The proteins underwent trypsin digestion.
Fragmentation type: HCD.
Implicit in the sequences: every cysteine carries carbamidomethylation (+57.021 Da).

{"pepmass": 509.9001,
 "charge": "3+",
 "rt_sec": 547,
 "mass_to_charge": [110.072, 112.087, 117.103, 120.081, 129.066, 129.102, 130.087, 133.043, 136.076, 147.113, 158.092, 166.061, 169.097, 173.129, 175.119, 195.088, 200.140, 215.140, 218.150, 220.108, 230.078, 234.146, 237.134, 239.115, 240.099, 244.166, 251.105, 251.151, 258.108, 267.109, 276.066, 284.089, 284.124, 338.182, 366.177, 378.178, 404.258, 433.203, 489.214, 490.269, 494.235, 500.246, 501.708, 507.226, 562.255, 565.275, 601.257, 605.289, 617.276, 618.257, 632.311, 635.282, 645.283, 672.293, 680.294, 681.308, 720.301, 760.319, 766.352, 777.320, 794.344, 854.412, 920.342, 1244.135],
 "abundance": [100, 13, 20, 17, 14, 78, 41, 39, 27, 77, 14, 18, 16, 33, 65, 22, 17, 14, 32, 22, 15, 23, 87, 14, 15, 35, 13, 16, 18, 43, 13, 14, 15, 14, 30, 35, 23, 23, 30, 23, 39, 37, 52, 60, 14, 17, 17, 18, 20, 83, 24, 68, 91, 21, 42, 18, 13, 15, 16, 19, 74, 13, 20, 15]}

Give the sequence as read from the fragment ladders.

Precursor at m/z 509.9001 and 3+, hence neutral mass 1526.678 Da.

Take water plus a proton (19.018) as the start and read the y series from the C-terminus:
y1 147.113: +128.095 = K
y2 218.150: +71.037 = A
y3 378.178: +160.028 = C(+57.02)
y4 507.226: +129.048 = E
y5 635.282: +128.056 = Q
The last y ion falls 892.40 short of MH+, which corresponds to an unread stretch

Take a proton (1.007) as the start and read the b series from the N-terminus:
b2 237.134: +236.127 = a gap consistent with H + V
b3 366.177: +129.043 = E
b4 494.235: +128.058 = Q
b5 565.275: +71.040 = A
b6 680.294: +115.019 = D
b7 794.344: +114.050 = N

Joining the ladders at b 794.344 and y 635.282: 99.07 = V

Partial sequence: [236.127 Da]EQADNVQECAK.

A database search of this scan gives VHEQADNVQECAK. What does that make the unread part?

- VH: calculated 236.127, observed 236.127
The whole peptide comes to 1526.678 Da, against 1526.678 measured.

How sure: confident
Identified fragments:
- y1, 147.11
- y2, 218.15
- y3, 378.18
- y4, 507.23
- y5, 635.28
- b2, 237.13
- b3, 366.18
- b4, 494.24
- b5, 565.28
- b6, 680.29
- b7, 794.34
- y1-H2O, 129.10
- y1-NH3, 130.09
- y2-H2O, 200.14
- y4-H2O, 489.21
- y5-H2O, 617.28
- y5-NH3, 618.26
- b7-NH3, 777.32
- a3, 338.18
- a7, 766.35
- int(DN), 230.08
- int(HE-CO), 239.12
- int(EQ-H2O), 240.10
- int(EQ), 258.11
- int(HE), 267.11
- immonium H, 110.07
- immonium C(cam), 133.04